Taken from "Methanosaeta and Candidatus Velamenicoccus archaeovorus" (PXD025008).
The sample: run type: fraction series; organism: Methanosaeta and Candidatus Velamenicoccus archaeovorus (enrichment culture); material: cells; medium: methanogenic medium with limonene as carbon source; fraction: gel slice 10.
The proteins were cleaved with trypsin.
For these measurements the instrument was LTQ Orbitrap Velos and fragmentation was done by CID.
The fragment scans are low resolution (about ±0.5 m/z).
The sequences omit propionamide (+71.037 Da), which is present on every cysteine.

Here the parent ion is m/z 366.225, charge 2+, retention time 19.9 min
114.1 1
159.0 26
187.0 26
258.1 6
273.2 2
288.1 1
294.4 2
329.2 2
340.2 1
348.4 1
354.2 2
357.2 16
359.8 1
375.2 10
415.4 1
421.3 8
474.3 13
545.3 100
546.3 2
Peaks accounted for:
288.1 y2+ +IR
375.2 y3+ +S
474.3 y4+ +V
545.3 y5+ +A
187.0 b2+ +SV
258.1 b3+ +A
159.0 a2+
546.3 y5+ 13C
Hits:
* SVAVSIR (0.99)
PTMs: none; Molecular formula: C31H58N10O10; Calculated monoisotopic mass: 730.4337 Da; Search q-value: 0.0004